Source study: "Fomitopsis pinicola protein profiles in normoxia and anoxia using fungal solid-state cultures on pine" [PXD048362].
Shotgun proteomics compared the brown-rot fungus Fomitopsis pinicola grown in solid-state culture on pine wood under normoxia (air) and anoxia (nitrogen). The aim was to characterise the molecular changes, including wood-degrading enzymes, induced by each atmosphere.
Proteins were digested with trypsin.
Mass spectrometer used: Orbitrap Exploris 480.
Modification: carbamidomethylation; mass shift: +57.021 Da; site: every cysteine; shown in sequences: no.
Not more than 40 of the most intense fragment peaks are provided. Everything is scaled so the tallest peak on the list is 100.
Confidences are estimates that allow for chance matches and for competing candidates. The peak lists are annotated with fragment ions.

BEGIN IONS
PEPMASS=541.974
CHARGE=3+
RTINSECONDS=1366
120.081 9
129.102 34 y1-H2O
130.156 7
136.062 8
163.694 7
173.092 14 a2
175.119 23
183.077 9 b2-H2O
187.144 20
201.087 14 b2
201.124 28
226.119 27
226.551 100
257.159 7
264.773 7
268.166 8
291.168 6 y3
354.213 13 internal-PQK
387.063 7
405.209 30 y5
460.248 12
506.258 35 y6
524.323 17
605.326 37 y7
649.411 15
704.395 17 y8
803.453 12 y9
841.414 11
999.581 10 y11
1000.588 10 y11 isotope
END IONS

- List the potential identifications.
  EAAPQKPVVVVTGGSGK
Confidence: firm, 99%

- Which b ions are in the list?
  b2.

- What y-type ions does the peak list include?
  y3, y5, y6, y7, y8, y9 and y11.